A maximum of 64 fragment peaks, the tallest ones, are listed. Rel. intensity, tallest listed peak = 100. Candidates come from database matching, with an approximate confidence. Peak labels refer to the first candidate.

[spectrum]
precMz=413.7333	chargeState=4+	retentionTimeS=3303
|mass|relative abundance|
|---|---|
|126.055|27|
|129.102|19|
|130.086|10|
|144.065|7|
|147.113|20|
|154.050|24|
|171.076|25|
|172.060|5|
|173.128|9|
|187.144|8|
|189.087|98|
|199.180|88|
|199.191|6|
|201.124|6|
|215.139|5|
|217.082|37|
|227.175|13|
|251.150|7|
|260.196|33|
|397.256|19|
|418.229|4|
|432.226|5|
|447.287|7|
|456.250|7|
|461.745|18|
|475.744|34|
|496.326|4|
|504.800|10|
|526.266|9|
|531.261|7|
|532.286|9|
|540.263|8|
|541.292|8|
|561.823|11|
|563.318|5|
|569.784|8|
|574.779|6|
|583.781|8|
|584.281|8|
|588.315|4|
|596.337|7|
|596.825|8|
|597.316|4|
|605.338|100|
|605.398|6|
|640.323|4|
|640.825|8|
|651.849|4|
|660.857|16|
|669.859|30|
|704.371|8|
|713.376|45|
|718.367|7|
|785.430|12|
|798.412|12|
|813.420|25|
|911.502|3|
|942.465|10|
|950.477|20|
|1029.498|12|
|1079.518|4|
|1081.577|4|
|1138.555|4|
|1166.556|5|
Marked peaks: y1 = 147.11; y2 = 260.20; y3 = 397.26; y4 = 496.33; y7 2+ = 447.29; y8 2+ = 504.80; y9 2+ = 561.82; y10 2+ = 605.34; y11 2+ = 669.86; y12 2+ = 713.38; b2 = 227.18; y1-H2O = 129.10; y1-NH3 = 130.09; y10-H2O 2+ = 596.34; y10-NH3 2+ = 596.83; y11-H2O 2+ = 660.86; y12-H2O 2+ = 704.37; a2 = 199.18; internal-LS-CO = 173.13; internal-SE-CO = 189.09; internal-LS = 201.12; internal-SE = 217.08; internal-HL = 251.15
Ranked matches: {"LLSESNDRLQVHLK": 0.99}
PTMs: none
Formula: C71H122N22O23
Theoretical neutral mass: 1650.9053 Da
Precursor error: -0.7 ppm
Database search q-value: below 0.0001
Species: Trichoplusia ni
Precursor neutral mass: 1650.904 Da
Order taken from the database: R8-Q10

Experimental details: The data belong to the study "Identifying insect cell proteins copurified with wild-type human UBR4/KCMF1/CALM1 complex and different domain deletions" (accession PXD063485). Material from Trichoplusia ni was analysed. Recorded for this sample: strain: High Five cells; material: purified recombinant human UBR4/KCMF1/CALM1 complex with copurified insect proteins; extract: HisTrap affinity and size-exclusion purification. Proteins were proteolysed with trypsin. MS instrument: Orbitrap Exploris 480 | fragmentation: HCD.